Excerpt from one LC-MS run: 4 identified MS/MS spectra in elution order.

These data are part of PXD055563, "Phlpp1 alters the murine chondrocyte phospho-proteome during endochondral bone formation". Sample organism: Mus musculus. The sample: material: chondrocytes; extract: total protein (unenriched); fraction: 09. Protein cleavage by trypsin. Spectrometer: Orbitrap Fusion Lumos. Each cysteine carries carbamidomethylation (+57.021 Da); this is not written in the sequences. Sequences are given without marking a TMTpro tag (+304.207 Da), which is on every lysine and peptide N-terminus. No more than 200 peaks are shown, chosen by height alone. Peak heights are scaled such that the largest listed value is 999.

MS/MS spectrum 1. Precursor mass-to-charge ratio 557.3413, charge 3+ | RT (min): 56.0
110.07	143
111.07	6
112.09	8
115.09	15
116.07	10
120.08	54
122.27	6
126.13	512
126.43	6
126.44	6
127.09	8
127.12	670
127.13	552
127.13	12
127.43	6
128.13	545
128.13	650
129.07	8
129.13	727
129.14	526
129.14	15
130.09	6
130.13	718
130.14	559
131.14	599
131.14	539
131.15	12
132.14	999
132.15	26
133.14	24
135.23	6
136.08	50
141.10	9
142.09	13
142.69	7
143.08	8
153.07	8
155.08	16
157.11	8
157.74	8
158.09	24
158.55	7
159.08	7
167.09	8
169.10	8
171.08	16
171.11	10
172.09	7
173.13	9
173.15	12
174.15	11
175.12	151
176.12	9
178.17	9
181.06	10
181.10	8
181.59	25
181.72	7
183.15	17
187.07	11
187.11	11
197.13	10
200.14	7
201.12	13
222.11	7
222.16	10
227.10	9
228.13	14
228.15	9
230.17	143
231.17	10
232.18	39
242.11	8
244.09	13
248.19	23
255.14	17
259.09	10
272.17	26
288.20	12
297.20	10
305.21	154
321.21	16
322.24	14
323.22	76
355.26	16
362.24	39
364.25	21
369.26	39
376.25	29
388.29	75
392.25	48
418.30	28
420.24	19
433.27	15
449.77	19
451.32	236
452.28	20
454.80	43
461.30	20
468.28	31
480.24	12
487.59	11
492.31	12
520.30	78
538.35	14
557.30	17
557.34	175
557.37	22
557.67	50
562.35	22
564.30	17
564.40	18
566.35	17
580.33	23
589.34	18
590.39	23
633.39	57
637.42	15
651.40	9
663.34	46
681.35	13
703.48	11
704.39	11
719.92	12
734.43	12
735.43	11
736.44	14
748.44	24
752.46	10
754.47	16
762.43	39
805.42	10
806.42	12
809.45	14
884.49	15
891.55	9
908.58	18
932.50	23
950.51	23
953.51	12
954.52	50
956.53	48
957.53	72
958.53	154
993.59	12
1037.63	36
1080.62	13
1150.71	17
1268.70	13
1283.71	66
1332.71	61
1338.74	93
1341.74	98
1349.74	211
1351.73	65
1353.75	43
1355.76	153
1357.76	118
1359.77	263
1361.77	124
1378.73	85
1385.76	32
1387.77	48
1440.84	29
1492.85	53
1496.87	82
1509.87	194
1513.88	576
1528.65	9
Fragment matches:
  175.12 y1
  908.58 y5
  454.80 y5++
  1037.63 y6
  1150.71 y7
  392.25 b1
  520.30 b2
  633.39 b3
  762.43 b4
  950.51 b6
  157.11 y1-H2O
  158.09 y1-NH3
  590.39 y2-NH3
  703.48 y3-NH3
  891.55 y5-NH3
  932.50 b6-H2O
  364.25 a1
  492.31 a2
  734.43 a4
  112.09 imm(R-NH3)
  305.21 intact tag
  126.13 reporter
  127.12 reporter
  127.13 reporter
  127.13 reporter
  128.13 reporter
  128.13 reporter
  129.13 reporter
  129.14 reporter
  129.14 reporter
  130.13 reporter
  130.14 reporter
  131.14 reporter
  131.14 reporter
  131.15 reporter
  132.14 reporter
  132.15 reporter
  133.14 reporter
  176.12 y1 13C
  735.43 a4 13C
Proposed peptide: SQLETSLKR
Assignment confidence: 0.90
Observed mass: 1669.002 Da
Residues the ladder does not order: T5-S6, L7-K8

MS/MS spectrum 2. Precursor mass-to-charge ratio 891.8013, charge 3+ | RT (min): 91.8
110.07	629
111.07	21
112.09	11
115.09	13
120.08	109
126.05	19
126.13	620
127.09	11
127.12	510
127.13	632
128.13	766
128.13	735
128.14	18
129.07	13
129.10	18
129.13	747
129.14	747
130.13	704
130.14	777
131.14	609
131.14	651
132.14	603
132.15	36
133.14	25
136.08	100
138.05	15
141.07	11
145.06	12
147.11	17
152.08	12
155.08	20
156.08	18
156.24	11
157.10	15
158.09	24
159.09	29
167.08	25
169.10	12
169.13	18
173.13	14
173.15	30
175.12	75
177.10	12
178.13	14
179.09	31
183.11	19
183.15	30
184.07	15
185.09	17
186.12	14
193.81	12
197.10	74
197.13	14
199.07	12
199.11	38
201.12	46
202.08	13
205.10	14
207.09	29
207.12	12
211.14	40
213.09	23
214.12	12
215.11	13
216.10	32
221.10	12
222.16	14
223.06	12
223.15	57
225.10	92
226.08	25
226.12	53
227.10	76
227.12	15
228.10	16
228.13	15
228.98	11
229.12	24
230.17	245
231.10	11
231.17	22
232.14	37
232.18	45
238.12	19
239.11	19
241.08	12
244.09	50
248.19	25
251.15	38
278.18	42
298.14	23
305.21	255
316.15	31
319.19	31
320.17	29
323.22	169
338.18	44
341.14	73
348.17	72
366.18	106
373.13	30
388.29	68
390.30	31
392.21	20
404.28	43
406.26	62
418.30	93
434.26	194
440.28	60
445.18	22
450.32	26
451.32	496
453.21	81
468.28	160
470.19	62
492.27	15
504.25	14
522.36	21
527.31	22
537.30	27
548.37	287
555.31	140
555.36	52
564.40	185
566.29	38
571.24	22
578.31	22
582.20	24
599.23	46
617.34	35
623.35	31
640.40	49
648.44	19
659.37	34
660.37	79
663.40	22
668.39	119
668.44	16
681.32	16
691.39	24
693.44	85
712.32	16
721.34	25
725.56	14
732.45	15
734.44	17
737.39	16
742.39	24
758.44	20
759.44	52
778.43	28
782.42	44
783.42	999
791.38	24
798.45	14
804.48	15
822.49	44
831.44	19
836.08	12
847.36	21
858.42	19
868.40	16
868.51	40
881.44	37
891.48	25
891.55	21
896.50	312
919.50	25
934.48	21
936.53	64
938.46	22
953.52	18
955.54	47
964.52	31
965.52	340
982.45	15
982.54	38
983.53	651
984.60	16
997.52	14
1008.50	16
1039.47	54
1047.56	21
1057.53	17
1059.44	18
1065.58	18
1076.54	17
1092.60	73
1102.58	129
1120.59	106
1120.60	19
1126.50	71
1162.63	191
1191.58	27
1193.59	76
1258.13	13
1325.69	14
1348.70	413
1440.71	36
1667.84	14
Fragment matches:
  451.32 y1
  564.40 y2
  693.44 y3
  822.49 y4
  936.53 y5
  1065.58 y6
  1162.63 y7
  1325.69 y8
  1440.71 y9
  468.28 b1
  555.31 b2
  668.39 b3
  783.42 b4
  896.50 b5
  983.53 b6
  1120.59 b7
  617.34 b8++
  1348.70 b9
  804.48 y4-H2O
  919.50 y5-NH3
  1047.56 y6-H2O
  537.30 b2-H2O
  965.52 b6-H2O
  1102.58 b7-H2O
  440.28 a1
  527.31 a2
  640.40 a3
  868.51 a5
  955.54 a6
  1092.60 a7
  173.13 int. SL-CO
  183.11 int. SL-H2O
  197.10 int. SH-CO
  199.11 int. PE-CO
  201.12 int. SL
  207.09 int. SH-H2O
  216.10 int. EN-CO
  223.15 int. HI-CO
  225.10 int. SH
  226.08 int. EN-H2O
  227.10 int. PE
  229.12 int. LD
  244.09 int. EN
  251.15 int. HI
  298.14 int. SLD-H2O
  316.15 int. SLD
  320.17 int. ISH-H2O
  338.18 int. ISH
  341.14 int. PEN
  366.18 int. HID
  373.13 int. ENE
  453.21 int. DISH
  470.19 int. PENE
  599.23 int. PENEE
  712.32 int. PENEEI
  110.07 imm(H)
  136.08 imm(Y)
  305.21 intact tag
  126.13 reporter
  127.12 reporter
  127.13 reporter
  128.13 reporter
  128.13 reporter
  128.14 reporter
  129.13 reporter
  129.14 reporter
  130.13 reporter
  130.14 reporter
  131.14 reporter
  131.14 reporter
  132.14 reporter
  132.15 reporter
  133.14 reporter
  111.07 imm(H) 13C
Proposed peptide: YSLDISHIDYPENEEIK
Assignment confidence: 0.99
Observed mass: 2672.382 Da
Residues the ladder does not order: none

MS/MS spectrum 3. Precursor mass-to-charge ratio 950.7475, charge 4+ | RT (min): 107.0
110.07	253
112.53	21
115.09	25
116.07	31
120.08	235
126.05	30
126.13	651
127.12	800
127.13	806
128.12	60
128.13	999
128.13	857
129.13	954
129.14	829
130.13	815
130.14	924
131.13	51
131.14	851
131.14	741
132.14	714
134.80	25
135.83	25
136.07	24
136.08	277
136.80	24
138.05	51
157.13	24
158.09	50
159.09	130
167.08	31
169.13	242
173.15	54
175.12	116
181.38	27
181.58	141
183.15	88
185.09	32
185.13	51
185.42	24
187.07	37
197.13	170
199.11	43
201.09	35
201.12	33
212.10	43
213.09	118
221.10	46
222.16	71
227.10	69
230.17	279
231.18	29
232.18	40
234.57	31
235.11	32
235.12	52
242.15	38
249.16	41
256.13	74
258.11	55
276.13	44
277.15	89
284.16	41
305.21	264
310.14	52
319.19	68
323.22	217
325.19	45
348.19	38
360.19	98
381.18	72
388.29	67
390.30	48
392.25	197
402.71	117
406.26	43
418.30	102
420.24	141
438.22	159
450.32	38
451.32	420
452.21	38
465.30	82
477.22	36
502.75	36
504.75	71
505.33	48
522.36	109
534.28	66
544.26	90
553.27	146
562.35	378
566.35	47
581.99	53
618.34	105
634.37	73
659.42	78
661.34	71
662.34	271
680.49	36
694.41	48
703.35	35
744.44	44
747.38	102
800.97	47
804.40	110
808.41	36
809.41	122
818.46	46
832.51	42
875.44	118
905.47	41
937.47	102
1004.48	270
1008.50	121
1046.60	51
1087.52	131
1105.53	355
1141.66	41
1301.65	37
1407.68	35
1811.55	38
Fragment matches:
  451.32 y1
  566.35 y2
  694.41 y3
  392.25 b1
  618.34 b3
  747.38 b4
  804.40 b5
  875.44 b6
  1004.48 b7
  1105.53 b8
  1301.65 b10
  1087.52 b8-H2O
  258.11 int. EGA
  310.14 int. PPD
  348.19 int. YLA
  360.19 int. PVY
  381.18 int. PPDA
  110.07 imm(H)
  120.08 imm(F)
  136.08 imm(Y)
  305.21 intact tag
  126.13 reporter
  127.12 reporter
  127.13 reporter
  128.12 reporter
  128.13 reporter
  128.13 reporter
  129.13 reporter
  129.14 reporter
  130.13 reporter
  130.14 reporter
  131.13 reporter
  131.14 reporter
  131.14 reporter
  132.14 reporter
Proposed peptide: SPEEGAETPVYLALLPPDAEGPHGQFVQDK
Assignment confidence: 0.90
Observed mass: 3798.961 Da
Residues the ladder does not order: P2-E3, P9-V10, Y11-V27

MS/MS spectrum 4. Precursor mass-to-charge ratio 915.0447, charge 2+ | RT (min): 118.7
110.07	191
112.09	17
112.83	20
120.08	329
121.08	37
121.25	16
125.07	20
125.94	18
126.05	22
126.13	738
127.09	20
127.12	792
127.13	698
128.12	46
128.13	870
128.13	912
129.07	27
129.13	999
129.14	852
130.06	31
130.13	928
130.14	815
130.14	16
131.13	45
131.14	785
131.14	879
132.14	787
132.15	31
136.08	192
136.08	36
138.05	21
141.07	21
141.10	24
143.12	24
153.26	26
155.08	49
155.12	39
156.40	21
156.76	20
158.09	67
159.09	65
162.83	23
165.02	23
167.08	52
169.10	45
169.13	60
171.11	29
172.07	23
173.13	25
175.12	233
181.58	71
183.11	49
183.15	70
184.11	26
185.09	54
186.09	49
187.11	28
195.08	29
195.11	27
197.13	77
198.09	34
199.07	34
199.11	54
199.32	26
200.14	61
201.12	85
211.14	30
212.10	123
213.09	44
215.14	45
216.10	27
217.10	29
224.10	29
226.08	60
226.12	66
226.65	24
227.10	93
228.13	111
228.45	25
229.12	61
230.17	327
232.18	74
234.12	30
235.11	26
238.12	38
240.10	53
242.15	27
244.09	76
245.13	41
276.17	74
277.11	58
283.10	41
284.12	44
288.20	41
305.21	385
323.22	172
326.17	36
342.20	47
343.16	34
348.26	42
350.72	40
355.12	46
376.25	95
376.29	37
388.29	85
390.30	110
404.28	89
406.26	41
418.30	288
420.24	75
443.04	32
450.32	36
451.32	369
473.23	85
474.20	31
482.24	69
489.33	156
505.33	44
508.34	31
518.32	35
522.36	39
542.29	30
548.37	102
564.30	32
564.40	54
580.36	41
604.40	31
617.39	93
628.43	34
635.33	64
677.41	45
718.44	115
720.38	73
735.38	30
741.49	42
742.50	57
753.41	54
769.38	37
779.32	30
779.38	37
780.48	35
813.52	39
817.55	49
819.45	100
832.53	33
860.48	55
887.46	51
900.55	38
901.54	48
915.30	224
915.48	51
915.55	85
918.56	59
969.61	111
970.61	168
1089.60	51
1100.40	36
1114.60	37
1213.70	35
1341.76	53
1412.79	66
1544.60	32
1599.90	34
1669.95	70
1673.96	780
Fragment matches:
  175.12 y1
  288.20 y2
  741.49 y6
  969.61 y8
  418.30 b1
  489.33 b2
  617.39 b3
  860.48 b5
  158.09 y1-NH3
  390.30 a1
  112.09 imm(R-NH3)
  305.21 intact tag
  126.13 reporter
  127.12 reporter
  127.13 reporter
  128.12 reporter
  128.13 reporter
  128.13 reporter
  129.13 reporter
  129.14 reporter
  130.13 reporter
  130.14 reporter
  130.14 reporter
  131.13 reporter
  131.14 reporter
  131.14 reporter
  132.14 reporter
  132.15 reporter
Proposed peptide: LAQQDVEILLNLR
Assignment confidence: 0.90
Observed mass: 1828.075 Da
Residues the ladder does not order: Q4-D5, V6-E7, I8-N11